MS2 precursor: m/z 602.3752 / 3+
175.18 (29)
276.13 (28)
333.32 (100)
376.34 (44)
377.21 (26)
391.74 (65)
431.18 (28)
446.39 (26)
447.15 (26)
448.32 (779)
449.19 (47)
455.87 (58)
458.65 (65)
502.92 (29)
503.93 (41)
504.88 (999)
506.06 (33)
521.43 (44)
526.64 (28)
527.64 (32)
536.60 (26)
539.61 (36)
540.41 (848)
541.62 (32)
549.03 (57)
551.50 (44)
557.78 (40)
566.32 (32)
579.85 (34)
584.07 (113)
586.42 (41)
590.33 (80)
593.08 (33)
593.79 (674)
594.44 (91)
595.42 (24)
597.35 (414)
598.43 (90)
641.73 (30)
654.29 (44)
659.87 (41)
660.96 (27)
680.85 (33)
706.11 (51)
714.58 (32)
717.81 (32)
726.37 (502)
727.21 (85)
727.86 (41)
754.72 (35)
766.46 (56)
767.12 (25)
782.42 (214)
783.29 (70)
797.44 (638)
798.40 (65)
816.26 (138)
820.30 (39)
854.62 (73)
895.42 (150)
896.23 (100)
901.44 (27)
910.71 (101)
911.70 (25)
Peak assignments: y1 at 175.18 | b7++ at 448.32 | y8++ at 455.87 | b8++ at 504.88 | b9++ at 540.41 | y5 at 597.35 | y5 isotope at 598.43 | b4 at 654.29 | y6 at 726.37 | y6 isotope at 727.21 | b13++ at 766.46 | b6 at 782.42 | b6 isotope at 783.29 | y7 at 797.44 | y7 isotope at 798.40 | b14++ at 816.26 | b7 at 895.42 | b7 isotope at 896.23 | y8 at 910.71 | y8 isotope at 911.70
Candidate: [TMT6plex]-EVPVAGLLAEPILVR 0.99
Calculated mass: 1804.1025 Da; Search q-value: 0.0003; Protein's organism: Paratrimastix pyriformis; Order taken from the database: E1-V4, A5-G6, P11-L13

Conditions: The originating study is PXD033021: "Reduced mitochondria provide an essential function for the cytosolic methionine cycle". The origin of the sample is Paratrimastix pyriformis. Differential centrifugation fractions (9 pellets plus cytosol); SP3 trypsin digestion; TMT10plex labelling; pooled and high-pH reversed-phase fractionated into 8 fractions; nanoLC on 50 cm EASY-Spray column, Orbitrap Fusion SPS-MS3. The sample: material: cells; tmt channels: differential centrifugation subcellular fractions (LOPIT). The proteins underwent trypsin digestion. MS2 spectra: CID, acquired on Orbitrap Fusion. Fragments were measured at unit resolution, so match them within 0.5 m/z.